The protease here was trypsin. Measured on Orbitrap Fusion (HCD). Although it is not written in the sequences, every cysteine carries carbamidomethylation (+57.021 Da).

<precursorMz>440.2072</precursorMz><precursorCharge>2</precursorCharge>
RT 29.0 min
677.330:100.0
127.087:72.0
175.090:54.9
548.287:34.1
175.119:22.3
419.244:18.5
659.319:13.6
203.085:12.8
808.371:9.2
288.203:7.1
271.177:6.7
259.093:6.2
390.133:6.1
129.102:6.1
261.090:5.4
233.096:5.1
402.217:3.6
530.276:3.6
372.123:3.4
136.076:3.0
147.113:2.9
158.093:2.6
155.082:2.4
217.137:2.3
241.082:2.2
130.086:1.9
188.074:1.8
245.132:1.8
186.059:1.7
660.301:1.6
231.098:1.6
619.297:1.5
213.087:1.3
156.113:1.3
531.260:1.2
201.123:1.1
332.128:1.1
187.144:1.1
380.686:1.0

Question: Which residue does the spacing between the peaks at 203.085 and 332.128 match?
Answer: Difference 129.043, in line with glutamate (E) (residue mass 129.043).

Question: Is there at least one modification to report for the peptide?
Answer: No, none.

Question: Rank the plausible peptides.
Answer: AMEEMIR (near certain)

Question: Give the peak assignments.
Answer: 175.12 is y1, 288.20 is y2, 419.24 is y3, 548.29 is y4, 677.33 is y5, 808.37 is y6, 203.09 is b2, 332.13 is b3, 158.09 is y1-NH3, 271.18 is y2-NH3, 402.22 is y3-NH3, 530.28 is y4-H2O, 531.26 is y4-NH3, 659.32 is y5-H2O, 660.30 is y5-NH3, 175.09 is a2, 217.14 is internal-MI-CO, 231.10 is internal-EE-CO, 233.10 is internal-ME-CO, 241.08 is internal-EE-H2O, 245.13 is internal-MI, 259.09 is internal-EE, 261.09 is internal-ME, 372.12 is internal-MEE-H2O, 390.13 is internal-MEE

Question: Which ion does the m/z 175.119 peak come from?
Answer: The ion at m/z 175.119 is y1, corresponding to the last residue (R), charge 1+.

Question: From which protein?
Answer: Preprotein translocase subunit SecA (CFH80_07280, A0A2D3WHJ8, Sulfurospirillum cavolei), residues 611 to 617 (not unique: other genes encoding it, 1).